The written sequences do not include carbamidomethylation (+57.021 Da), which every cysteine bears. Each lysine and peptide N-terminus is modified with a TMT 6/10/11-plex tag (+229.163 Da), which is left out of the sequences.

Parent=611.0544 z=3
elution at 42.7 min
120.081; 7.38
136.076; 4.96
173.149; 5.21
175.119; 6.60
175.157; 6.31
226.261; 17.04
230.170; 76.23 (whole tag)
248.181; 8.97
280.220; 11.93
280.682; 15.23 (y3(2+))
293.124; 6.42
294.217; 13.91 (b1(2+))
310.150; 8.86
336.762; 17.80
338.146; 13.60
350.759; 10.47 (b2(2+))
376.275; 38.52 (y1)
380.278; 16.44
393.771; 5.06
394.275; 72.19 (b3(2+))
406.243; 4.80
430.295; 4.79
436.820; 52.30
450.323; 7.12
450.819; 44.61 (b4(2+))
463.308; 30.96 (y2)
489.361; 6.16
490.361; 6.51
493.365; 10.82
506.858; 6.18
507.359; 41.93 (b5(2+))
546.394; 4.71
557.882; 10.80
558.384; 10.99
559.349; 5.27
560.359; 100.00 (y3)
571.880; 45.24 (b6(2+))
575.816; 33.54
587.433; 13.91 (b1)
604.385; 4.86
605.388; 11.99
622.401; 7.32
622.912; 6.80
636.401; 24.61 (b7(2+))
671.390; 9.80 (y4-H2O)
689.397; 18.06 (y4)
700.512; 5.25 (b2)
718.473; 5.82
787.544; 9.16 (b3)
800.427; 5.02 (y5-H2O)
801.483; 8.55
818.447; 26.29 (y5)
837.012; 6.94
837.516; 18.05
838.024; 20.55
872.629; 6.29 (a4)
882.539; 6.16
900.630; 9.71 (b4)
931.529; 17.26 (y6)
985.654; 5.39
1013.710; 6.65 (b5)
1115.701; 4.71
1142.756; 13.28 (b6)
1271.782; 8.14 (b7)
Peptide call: KISILEEPSK - confident
PTMs: only the fixed ones
Molecular formula: C75[13C]12H150N15[15N]3O23
Monoisotopic mass: 1830.1435 Da
Error: -1.2 ppm
Explained intensity: 62%
Bond coverage: 9 of 9
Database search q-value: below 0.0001
Protein: SPATS2-like protein (SPATS2L, Q9NUQ6)
Position in protein: 133-142
Taxon: Homo sapiens
Precursor neutral mass: 1830.141 Da
Stretches of unproven order: none

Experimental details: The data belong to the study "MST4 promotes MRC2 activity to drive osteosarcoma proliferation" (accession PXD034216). The sample was obtained from Homo sapiens. Conditions of this sample: strain: SaOS-2; material: osteosarcoma cells; tmt mix: MST4 overexpression and empty vector control, three replicates each. Protease for the digest: trypsin. Instrument: Orbitrap Fusion (fragmentation by HCD).